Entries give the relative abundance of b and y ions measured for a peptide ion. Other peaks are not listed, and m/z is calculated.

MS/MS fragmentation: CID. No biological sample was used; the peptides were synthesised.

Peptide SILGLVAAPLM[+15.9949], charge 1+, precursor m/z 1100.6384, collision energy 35
* 376.1901 -> 27 y3,
* 447.2272 -> 23 y4,
* 484.3130 -> 1 b5,
* 518.2643 -> 12 y5,
* 583.3813 -> 27 b6,
* 617.3327 -> 4 y6,
* 654.4185 -> 32 b7,
* 725.4556 -> 100 b8,
* 787.4382 -> 6 y8,
* 822.5084 -> 10 b9,
* 900.5223 -> 8 y9,
* 935.5924 -> 28 b10

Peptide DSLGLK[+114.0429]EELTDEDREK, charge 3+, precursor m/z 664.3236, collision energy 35
* 338.6667 -> 2 y5^2,
* 373.1718 -> 2 b4,
* 432.2565 -> 3 y3,
* 446.7040 -> 2 y7^2,
* 486.2558 -> 1 b5,
* 503.2460 -> 3 y8^2,
* 547.2834 -> 1 y4,
* 567.7673 -> 2 y9^2,
* 600.8090 -> 1 b10^2,
* 632.2886 -> 10 y10^2,
* 676.3260 -> 2 y5,
* 728.3937 -> 1 b6,
* 753.3575 -> 17 y11^2,
* 791.3530 -> 2 y6,
* 809.8996 -> 8 y12^2,
* 838.4103 -> 100 y13^2,
* 892.4007 -> 2 y7,
* 894.9523 -> 10 y14^2,
* 922.9291 -> 2 b15^2,
* 938.4683 -> 1 y15^2,
* 986.4789 -> 1 b8

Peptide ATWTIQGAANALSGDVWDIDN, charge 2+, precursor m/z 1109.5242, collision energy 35
* 361.1718 -> 3 y3,
* 460.2191 -> 4 b4,
* 476.1987 -> 13 y4,
* 573.3031 -> 14 b5,
* 662.2780 -> 25 y5,
* 701.3617 -> 11 b6,
* 758.3832 -> 4 b7,
* 761.3464 -> 10 y6,
* 829.4203 -> 15 b8,
* 876.3734 -> 5 y7,
* 900.4574 -> 24 b9,
* 933.3948 -> 25 y8,
* 1014.5003 -> 16 b10,
* 1020.4269 -> 100 y9,
* 1085.5375 -> 30 b11,
* 1133.5110 -> 35 y10,
* 1198.6215 -> 70 b12,
* 1204.5481 -> 22 y11,
* 1285.6536 -> 27 b13,
* 1318.5909 -> 37 y12,
* 1342.6750 -> 5 b14,
* 1389.6281 -> 29 y13,
* 1457.7019 -> 13 b15,
* 1460.6652 -> 4 y14,
* 1517.6866 -> 24 y15,
* 1556.7704 -> 31 b16,
* 1645.7452 -> 26 y16,
* 1742.8496 -> 19 b17,
* 1758.8293 -> 4 y17,
* 1857.8766 -> 8 b18,
* 1859.8770 -> 7 y18,
* 1970.9607 -> 5 b19

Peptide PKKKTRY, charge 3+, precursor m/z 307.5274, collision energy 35
* 177.6286 -> 3 b3^2,
* 182.0812 -> 4 y1,
* 226.1550 -> 13 b2,
* 241.6761 -> 77 b4^2,
* 284.1661 -> 10 y4^2,
* 292.2000 -> 1 b5^2,
* 338.1823 -> 7 y2,
* 348.2136 -> 25 y5^2,
* 354.2500 -> 8 b3,
* 370.2505 -> 21 b6^2,
* 412.2610 -> 100 y6^2,
* 439.2299 -> 29 y3,
* 482.3449 -> 3 b4,
* 567.3250 -> 8 y4,
* 695.4199 -> 1 y5

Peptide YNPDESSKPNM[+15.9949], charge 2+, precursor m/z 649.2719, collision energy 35
* 278.1135 -> 17 b2,
* 377.1489 -> 9 y3,
* 490.1932 -> 1 b4,
* 505.2439 -> 3 y4,
* 510.7188 -> 100 y9^2,
* 566.7489 -> 2 b10^2,
* 567.7402 -> 3 y10^2,
* 592.2759 -> 5 y5,
* 619.2358 -> 5 b5,
* 679.3079 -> 12 y6,
* 706.2679 -> 2 b6,
* 793.2999 -> 2 b7,
* 808.3505 -> 4 y7,
* 921.3948 -> 7 b8,
* 923.3775 -> 2 y8,
* 1020.4302 -> 47 y9,
* 1132.4906 -> 1 b10

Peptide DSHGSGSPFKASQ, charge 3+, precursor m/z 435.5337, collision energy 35
* 147.0764 -> 3 y1,
* 217.1239 -> 2 y4^2,
* 234.1084 -> 3 y2,
* 242.5930 -> 1 b5^2,
* 314.6197 -> 13 b7^2,
* 339.1845 -> 100 y6^2,
* 340.1252 -> 36 b3,
* 363.1461 -> 14 b8^2,
* 382.7005 -> 19 y7^2,
* 397.1466 -> 10 b4,
* 454.7273 -> 2 y9^2,
* 484.1786 -> 4 b5,
* 500.7278 -> 2 b10^2,
* 536.2463 -> 9 b11^2,
* 541.2001 -> 5 b6,
* 551.7675 -> 4 y11^2,
* 579.7623 -> 17 b12^2,
* 580.3090 -> 20 y5,
* 595.2834 -> 1 y12^2,
* 628.2321 -> 41 b7,
* 677.3617 -> 18 y6

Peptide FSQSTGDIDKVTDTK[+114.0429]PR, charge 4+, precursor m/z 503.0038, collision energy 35
* 175.1190 -> 8 y1,
* 235.1077 -> 16 b2,
* 244.1329 -> 6 y5^3,
* 257.6584 -> 7 y3^2,
* 272.1717 -> 100 y2,
* 308.1823 -> 27 y4^2,
* 353.5366 -> 6 y8^3,
* 363.1663 -> 4 b3,
* 365.6957 -> 3 y5^2,
* 391.8789 -> 2 y9^3,
* 416.2196 -> 6 y6^2,
* 429.5736 -> 22 y10^3,
* 450.1983 -> 6 b4,
* 465.7538 -> 10 y7^2,
* 467.9159 -> 12 y11^3,
* 486.9231 -> 20 y12^3,
* 514.3096 -> 11 y3,
* 520.6057 -> 9 y13^3,
* 529.8013 -> 7 y8^2,
* 540.2538 -> 4 b10^2,
* 549.6163 -> 36 y14^3,
* 551.2460 -> 2 b5,
* 579.9479 -> 9 b15^3,
* 587.3148 -> 77 y9^2,
* 589.7880 -> 7 b11^2,
* 592.3025 -> 47 y15^3,
* 608.2675 -> 3 b6,
* 612.2988 -> 4 b16^3,
* 615.3573 -> 21 y4,
* 621.3132 -> 30 y16^3,
* 640.3119 -> 17 b12^2,
* 643.8568 -> 27 y10^2,
* 697.8253 -> 37 b13^2,
* 701.3702 -> 11 y11^2,
* 723.2944 -> 13 b7,
* 730.3842 -> 40 y5,
* 748.3492 -> 13 b14^2,
* 780.4048 -> 2 y13^2,
* 823.9208 -> 9 y14^2,
* 831.4319 -> 5 y6,
* 836.3785 -> 2 b8,
* 869.4182 -> 5 b15^2,
* 951.4054 -> 1 b9

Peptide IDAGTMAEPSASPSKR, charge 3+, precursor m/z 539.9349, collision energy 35
* 229.1183 -> 23 b2,
* 300.1554 -> 5 b3,
* 357.1768 -> 2 b4,
* 415.2299 -> 9 y8^2,
* 458.2245 -> 15 b5,
* 479.7513 -> 3 y9^2,
* 487.2987 -> 9 y4,
* 515.2698 -> 16 y10^2,
* 574.3307 -> 1 y5,
* 580.7900 -> 24 y11^2,
* 589.2650 -> 3 b6,
* 631.3139 -> 25 y12^2,
* 660.3021 -> 29 b7,
* 695.3432 -> 100 y14^2,
* 722.3428 -> 1 b15^2,
* 752.8566 -> 54 y15^2,
* 829.4526 -> 3 y8

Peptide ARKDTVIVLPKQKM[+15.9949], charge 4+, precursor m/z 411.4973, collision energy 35
* 157.7607 -> 2 b4^3,
* 166.0532 -> 6 y1,
* 191.4432 -> 1 b5^3,
* 211.6070 -> 4 y3^2,
* 228.1455 -> 5 b2,
* 236.1373 -> 24 b4^2,
* 254.1510 -> 2 y6^3,
* 275.6545 -> 2 y4^2,
* 286.6612 -> 5 b5^2,
* 287.1739 -> 2 y7^3,
* 294.1482 -> 2 y2,
* 295.1835 -> 2 b8^3,
* 324.1809 -> 24 y5^2,
* 324.8685 -> 15 y8^3,
* 332.8782 -> 1 b9^3,
* 336.1954 -> 12 b6^2,
* 356.2405 -> 9 b3,
* 357.8913 -> 6 y9^3,
* 365.2291 -> 2 b10^3,
* 380.7229 -> 15 y6^2,
* 391.5739 -> 53 y10^3,
* 392.7374 -> 28 b7^2,
* 422.2068 -> 7 y3,
* 429.9162 -> 2 y11^3,
* 430.2571 -> 23 y7^2,
* 442.2716 -> 20 b8^2,
* 471.2674 -> 15 b4,
* 472.6145 -> 5 y12^3,
* 486.7992 -> 100 y8^2,
* 493.3120 -> 18 b13^3,
* 498.8137 -> 8 b9^2,
* 524.6483 -> 33 y13^3,
* 536.3334 -> 21 y9^2,
* 547.3400 -> 3 b10^2,
* 550.3018 -> 6 y4,
* 572.3151 -> 5 b5,
* 586.8572 -> 21 y10^2,
* 611.3875 -> 2 b11^2,
* 644.3707 -> 1 y11^2,
* 647.3545 -> 31 y5,
* 671.3835 -> 5 b6,
* 675.4168 -> 3 b12^2,
* 760.4386 -> 8 y6,
* 784.4676 -> 3 b7,
* 859.5070 -> 2 y7,
* 883.5359 -> 2 b8

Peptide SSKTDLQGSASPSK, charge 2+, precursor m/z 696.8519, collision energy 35
* 234.1448 -> 4 y2,
* 303.1663 -> 8 b3,
* 331.1976 -> 39 y3,
* 380.6954 -> 2 b7^2,
* 404.2140 -> 13 b4,
* 409.2061 -> 2 b8^2,
* 418.2296 -> 22 y4,
* 437.7351 -> 3 y9^2,
* 452.7222 -> 2 b9^2,
* 488.2407 -> 3 b10^2,
* 489.2667 -> 10 y5,
* 495.2485 -> 4 y10^2,
* 519.2409 -> 45 b5,
* 531.7567 -> 6 b11^2,
* 545.7724 -> 5 y11^2,
* 576.2988 -> 17 y6,
* 580.2831 -> 4 b12^2,
* 609.8199 -> 100 y12^2,
* 623.7991 -> 10 b13^2,
* 632.3250 -> 25 b6,
* 633.3203 -> 86 y7,
* 653.3359 -> 27 y13^2,
* 760.3835 -> 20 b7,
* 761.3788 -> 39 y8,
* 817.4050 -> 7 b8,
* 874.4629 -> 56 y9,
* 904.4371 -> 11 b9,
* 975.4742 -> 13 b10,
* 989.4898 -> 54 y10,
* 1062.5062 -> 28 b11,
* 1090.5375 -> 81 y11,
* 1159.5590 -> 2 b12,
* 1218.6324 -> 3 y12,
* 1246.5909 -> 14 b13